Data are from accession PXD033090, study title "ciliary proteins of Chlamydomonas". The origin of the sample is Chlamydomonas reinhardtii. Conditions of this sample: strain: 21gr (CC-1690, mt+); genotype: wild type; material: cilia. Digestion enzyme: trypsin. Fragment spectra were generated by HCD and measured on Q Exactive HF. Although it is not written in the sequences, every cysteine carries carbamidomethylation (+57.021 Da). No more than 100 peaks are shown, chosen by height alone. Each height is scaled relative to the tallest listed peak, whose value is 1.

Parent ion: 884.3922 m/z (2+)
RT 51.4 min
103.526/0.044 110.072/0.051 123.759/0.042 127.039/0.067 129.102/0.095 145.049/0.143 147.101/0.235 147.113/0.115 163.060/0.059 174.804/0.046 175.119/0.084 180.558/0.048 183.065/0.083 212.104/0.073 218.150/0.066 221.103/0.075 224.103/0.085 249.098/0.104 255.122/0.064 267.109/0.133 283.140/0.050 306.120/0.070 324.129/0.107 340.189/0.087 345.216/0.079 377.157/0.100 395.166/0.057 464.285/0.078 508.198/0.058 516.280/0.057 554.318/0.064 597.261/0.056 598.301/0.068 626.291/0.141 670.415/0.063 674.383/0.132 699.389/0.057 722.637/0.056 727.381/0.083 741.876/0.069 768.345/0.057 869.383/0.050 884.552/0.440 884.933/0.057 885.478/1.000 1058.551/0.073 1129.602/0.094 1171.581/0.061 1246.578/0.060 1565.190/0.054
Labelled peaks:
147.113	y1 +K
218.150	y2 +A
869.383	y8
267.109	b2 +EH
324.129	b3 +G
395.166	b4 +A
768.345	b7 +MLE
129.102	y1-H2O
249.098	b2-H2O
306.120	b3-H2O
377.157	b4-H2O
508.198	b5-H2O
110.072	imm(H)
Proposed sequence: EHGAMLEMTGEYSNAK
Probability: 0.90
PTMs: none | Molecular formula: C73H114N20O27S2 | Precursor error: +5.4 ppm | Matched intensity: 20% | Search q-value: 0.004 | Observed mass: 1766.770 Da | Order not shown by the fragments: E1-H2, M5-E7, T9-N14